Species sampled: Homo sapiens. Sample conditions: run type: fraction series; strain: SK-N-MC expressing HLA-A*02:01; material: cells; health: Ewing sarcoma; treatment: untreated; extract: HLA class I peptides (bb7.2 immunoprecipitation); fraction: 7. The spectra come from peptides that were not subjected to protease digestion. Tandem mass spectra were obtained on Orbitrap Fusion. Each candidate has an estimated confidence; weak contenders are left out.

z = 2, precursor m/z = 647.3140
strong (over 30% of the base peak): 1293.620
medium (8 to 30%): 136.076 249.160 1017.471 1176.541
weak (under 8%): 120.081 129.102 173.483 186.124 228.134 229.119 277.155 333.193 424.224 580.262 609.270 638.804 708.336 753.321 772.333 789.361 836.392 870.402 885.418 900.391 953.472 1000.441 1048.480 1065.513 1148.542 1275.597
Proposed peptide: YLFGKEM(+15.99)YQV
Match confidence: 99%
Mods: oxidation on M7
Calculated mass: 1292.6111 Da
Matched intensity: 90%
Bond coverage: 5 of 9
Protein match: Actin-related protein 6 (ACTR6, Q9GZN1)
Taxon: Homo sapiens
Precursor neutral mass: 1292.613 Da
Ion assignments: 870.402 [y7], 1017.471 [y8], 277.155 [b2], 424.224 [b3], 885.418 [b7], 1048.480 [b8], 1176.541 [b9], 228.134 [y2-H2O], 229.119 [y2-NH3], 953.472 [y8-CH4SO], 1000.441 [y8-NH3], 580.262 [b9-NH3^2], 249.160 [a2], 1148.542 [a9], 638.804 [precursor-NH3^2], 1293.620 [precursor], 186.124 [int. GK], 333.193 [int. FGK], 120.081 [F immonium], 136.076 [Y immonium]